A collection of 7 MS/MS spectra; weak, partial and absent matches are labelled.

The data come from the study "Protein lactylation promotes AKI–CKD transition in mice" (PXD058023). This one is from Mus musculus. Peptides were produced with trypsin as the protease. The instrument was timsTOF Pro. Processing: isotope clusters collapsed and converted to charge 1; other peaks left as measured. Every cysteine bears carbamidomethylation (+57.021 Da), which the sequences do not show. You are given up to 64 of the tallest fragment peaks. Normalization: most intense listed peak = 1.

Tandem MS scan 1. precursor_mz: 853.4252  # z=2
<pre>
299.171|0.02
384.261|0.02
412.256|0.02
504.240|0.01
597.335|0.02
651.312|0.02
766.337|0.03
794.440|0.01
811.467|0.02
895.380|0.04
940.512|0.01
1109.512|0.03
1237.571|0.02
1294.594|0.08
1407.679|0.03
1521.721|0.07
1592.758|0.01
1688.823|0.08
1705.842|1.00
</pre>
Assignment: LANIGQK(+86.04)EDFEEAR
Est. probability: 90%
Also possible: none
Modified residues: hydroxyisobutyrylation on K7; Formula: C73H116N20O27; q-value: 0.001; Protein's organism: Mus musculus
Identified fragments:
ion	m/z
b3	299.171
a4	384.261
b4	412.256
y4	504.240
b6	597.335
y5	651.312
y6	766.337
b7-NH3	794.440
b7	811.467
y7	895.380
b8	940.512
y8	1109.512
y9	1237.571
y10	1294.594
y11	1407.679
y12	1521.721
y13	1592.758
precursor	1705.842

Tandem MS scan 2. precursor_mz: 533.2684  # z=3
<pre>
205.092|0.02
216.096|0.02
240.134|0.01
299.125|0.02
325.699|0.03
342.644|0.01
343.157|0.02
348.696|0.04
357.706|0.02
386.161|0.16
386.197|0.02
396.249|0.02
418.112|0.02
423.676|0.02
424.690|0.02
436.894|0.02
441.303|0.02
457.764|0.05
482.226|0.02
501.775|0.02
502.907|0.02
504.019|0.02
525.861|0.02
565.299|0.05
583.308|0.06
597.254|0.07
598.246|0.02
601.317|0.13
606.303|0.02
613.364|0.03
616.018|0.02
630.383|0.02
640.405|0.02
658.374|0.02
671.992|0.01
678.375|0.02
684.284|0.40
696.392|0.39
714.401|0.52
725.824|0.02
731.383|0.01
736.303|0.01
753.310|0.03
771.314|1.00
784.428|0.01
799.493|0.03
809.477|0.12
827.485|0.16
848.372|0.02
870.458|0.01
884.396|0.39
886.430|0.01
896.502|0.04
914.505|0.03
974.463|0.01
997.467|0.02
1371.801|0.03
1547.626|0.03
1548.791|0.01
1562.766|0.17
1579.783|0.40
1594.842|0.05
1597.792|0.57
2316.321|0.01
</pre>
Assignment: EKEK(+86.04)ILSSDDYGK
Est. probability: 90%
Also possible: none
Modified residues: hydroxyisobutyrylation on K4; Formula: C69H112N16O27; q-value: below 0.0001; Protein's organism: Mus musculus
Identified fragments:
ion	m/z
b2-H2O	240.134
y5(2+)	299.125
y6(2+)	342.644
b5-H2O(2+)	348.696
b5(2+)	357.706
y7(2+)	386.161
int K(+86.04)IL	441.303
b7(2+)	457.764
y4	482.226
b4-H2O	583.308
y5	597.254
b4	601.317
y10(2+)	606.303
y6	684.284
b5-H2O	696.392
b5	714.401
y7-H2O	753.310
y7	771.314
a6	799.493
b6-H2O	809.477
b6	827.485
y8	884.396
b7-H2O	896.502
b7	914.505
y9	997.467
precursor	1597.792

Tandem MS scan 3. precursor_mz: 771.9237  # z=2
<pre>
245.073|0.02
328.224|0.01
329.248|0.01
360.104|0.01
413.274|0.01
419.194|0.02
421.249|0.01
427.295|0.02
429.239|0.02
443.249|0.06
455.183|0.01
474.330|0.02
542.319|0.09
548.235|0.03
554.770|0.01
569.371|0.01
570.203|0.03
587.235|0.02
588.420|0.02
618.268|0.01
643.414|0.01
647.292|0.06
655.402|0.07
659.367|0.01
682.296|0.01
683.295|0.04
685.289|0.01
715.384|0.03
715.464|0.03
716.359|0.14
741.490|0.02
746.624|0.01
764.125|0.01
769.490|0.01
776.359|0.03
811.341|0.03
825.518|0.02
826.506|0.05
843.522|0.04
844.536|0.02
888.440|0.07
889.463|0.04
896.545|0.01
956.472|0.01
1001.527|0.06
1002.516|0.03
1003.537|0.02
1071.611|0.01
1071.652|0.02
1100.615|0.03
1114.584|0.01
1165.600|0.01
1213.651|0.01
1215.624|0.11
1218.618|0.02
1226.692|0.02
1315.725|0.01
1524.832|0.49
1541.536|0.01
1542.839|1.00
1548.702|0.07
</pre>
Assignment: LK(+86.04)DVLLQVEDER
Est. probability: 90%
Also possible: none
Modified residues: hydroxyisobutyrylation on K2; Formula: C67H115N17O24; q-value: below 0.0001; Protein's organism: Mus musculus
Identified fragments:
ion	m/z
b2	328.224
y3	419.194
b3	443.249
b4	542.319
y4	548.235
y5	647.292
b5	655.402
y11(2+)	715.384
y7	888.440
b7	896.545
y8	1001.527
y9	1100.615
y10	1215.624
precursor	1542.839

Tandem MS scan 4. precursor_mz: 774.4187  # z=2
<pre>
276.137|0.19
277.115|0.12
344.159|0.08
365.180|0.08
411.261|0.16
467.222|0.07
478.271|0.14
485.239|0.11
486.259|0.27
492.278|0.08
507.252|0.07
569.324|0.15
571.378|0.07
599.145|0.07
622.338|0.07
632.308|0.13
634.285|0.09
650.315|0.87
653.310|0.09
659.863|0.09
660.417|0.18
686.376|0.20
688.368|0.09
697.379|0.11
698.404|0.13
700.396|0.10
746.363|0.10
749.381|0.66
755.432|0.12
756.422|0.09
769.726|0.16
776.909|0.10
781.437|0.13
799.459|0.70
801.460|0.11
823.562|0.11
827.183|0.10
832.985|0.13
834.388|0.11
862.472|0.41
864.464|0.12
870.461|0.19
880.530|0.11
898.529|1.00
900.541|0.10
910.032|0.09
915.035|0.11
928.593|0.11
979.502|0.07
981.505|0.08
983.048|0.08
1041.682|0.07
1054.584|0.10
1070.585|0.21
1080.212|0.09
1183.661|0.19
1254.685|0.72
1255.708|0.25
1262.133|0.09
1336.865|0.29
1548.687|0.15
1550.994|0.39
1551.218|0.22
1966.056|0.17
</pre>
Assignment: VTPSSK(+86.04)IVGDLAQF
Est. probability: 40%
Also possible: none
Identified fragments:
ion	m/z
y2-H2O	276.137
y2-NH3	277.115
y3	365.180
y4	478.271
int PSSK(+86.04)	486.259
y6-H2O	632.308
y6	650.315
b6	686.376
y7	749.381
b7-H2O	781.437
b7	799.459
y8	862.472
b8-H2O	880.530
b8	898.529
b10	1070.585
b11	1183.661
b12	1254.685

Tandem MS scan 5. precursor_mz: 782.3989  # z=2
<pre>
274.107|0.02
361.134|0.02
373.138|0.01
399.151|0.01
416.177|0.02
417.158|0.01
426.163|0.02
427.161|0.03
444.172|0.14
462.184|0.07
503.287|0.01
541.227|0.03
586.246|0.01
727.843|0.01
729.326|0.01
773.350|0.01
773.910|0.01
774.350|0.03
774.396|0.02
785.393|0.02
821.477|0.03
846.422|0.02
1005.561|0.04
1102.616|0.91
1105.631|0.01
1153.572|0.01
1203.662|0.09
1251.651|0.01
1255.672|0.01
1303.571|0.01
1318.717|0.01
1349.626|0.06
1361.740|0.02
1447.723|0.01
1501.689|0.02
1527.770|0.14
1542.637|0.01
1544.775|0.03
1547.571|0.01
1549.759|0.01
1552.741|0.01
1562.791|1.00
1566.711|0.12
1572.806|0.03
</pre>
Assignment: SDASTPPSPK(+86.04)VTYK
Est. probability: 85%
Also possible: none
Modified residues: hydroxyisobutyrylation on K10; Formula: C69H110N16O25; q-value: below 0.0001; Protein's organism: Mus musculus
Identified fragments:
ion	m/z
b3	274.107
b4	361.134
b5-H2O	444.172
b5	462.184
y8(2+)	503.287
b6-H2O	541.227
y6	821.477
y8	1005.561
y9	1102.616
b11	1153.572
y10	1203.662
y12	1361.740

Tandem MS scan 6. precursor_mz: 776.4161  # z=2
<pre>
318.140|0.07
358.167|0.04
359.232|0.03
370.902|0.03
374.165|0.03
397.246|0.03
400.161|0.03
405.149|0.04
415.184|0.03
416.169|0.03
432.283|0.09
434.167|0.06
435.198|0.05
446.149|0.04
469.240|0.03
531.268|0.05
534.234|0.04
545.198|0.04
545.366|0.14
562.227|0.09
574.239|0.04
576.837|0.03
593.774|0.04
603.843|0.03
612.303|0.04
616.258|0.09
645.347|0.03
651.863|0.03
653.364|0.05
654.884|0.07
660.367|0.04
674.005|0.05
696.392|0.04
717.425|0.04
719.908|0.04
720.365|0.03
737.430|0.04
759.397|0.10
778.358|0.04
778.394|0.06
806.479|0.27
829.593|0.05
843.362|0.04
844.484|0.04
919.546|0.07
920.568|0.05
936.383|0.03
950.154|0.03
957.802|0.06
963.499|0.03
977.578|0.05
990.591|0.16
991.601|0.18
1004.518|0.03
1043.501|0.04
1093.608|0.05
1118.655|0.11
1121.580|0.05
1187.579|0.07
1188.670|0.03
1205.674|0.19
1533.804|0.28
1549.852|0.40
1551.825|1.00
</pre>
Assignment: SGAMSQALNFIK(+86.04)AK
Est. probability: 65%
Also possible: SGAMSQALNFIKAK(+86.04), probability 25%
The doubt is over which residue is modified.
Protein's organism: Mus musculus
Identified fragments for the first candidate:
ion	m/z
y3	432.283
b5	434.167
a6	534.234
b6-NH3	545.198
y4	545.366
b6	562.227
y11-NH3(2+)	660.367
y6	806.479
b9-NH3	843.362
y7	919.546
y8	990.591
y8 13C	991.601
y9	1118.655
y10-NH3	1188.670
y10	1205.674
precursor	1551.825

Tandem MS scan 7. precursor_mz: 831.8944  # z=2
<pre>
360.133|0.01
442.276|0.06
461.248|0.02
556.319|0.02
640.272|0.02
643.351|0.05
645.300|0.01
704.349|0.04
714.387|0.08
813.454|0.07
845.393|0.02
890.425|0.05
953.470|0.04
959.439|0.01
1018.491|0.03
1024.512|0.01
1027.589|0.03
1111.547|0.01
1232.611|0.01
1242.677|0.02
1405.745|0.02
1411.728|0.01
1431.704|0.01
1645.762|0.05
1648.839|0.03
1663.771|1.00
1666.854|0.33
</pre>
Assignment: CAQAK(+86.04)QWGWTQGR
Est. probability: 40%
Also possible: none
Identified fragments:
ion	m/z
b3	360.133
y4	461.248
b5	645.300
y6	704.349
y7	890.425
b7	959.439
y8	1018.491
y9	1232.611
y11	1431.704